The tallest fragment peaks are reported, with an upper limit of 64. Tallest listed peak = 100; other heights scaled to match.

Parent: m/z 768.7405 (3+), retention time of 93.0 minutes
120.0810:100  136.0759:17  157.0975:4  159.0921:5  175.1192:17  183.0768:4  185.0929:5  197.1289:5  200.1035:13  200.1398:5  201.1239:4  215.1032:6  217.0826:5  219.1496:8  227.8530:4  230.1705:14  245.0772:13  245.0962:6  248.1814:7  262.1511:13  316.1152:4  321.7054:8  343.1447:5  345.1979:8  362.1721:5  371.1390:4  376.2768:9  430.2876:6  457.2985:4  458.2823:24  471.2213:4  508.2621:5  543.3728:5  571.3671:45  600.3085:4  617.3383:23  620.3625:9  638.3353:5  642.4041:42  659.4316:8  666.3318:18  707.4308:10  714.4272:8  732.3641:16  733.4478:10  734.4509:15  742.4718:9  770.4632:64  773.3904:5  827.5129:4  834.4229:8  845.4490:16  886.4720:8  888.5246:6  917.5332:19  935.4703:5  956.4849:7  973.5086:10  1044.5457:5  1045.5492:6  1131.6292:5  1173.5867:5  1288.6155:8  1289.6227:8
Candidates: {"(+229.16)-DLLAQFVDEAQLDQNISR": "secure, 99%"}
Modified residues: a TMT 6/10/11-plex tag on the N-terminus | Molecular formula: C97[13C]4H163N26[15N]O34 | Share of listed intensity explained: 71% | Cleavages seen: 15 of 17 | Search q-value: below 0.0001 | Protein: IP09819p (Dmel\CG15602, Q4QQ70) | Location: 188-205 | Neutral mass: 2303.200 Da
Fragment ions: 120.0810 immonium F | 175.1192 y1 | 200.1035 internal-AQ | 201.1239 internal-IS | 215.1032 internal-VD | 217.0826 internal-DE-CO | 230.1705 cleaved tag | 245.0772 internal-DE | 262.1511 y2 | 316.1152 internal-DEA | 345.1979 b1 | 362.1721 internal-FVD | 430.2876 a2 | 458.2823 b2 | 471.2213 internal-LDQN | 543.3728 a3 | 571.3671 b3 | 600.3085 y5-NH3 | 617.3383 y5 | 642.4041 b4 | 732.3641 y6 | 742.4718 a5 | 770.4632 b5 | 845.4490 y7 | 917.5332 b6 | 956.4849 y8-NH3 | 973.5086 y8 | 1044.5457 y9 | 1045.5492 y9 isotope | 1131.6292 b8 | 1173.5867 y10 | 1288.6155 y11 | 1289.6227 y11 isotope

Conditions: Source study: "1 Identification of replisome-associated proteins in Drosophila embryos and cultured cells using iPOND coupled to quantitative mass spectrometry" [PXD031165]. Species sampled: Drosophila melanogaster. The sample: extract: iPOND streptavidin pull-down of EdU-labelled nascent chromatin; multiplexed conditions: EdU pulse and thymidine chase replicates. Proteolysis was carried out with trypsin. Fragmented using HCD.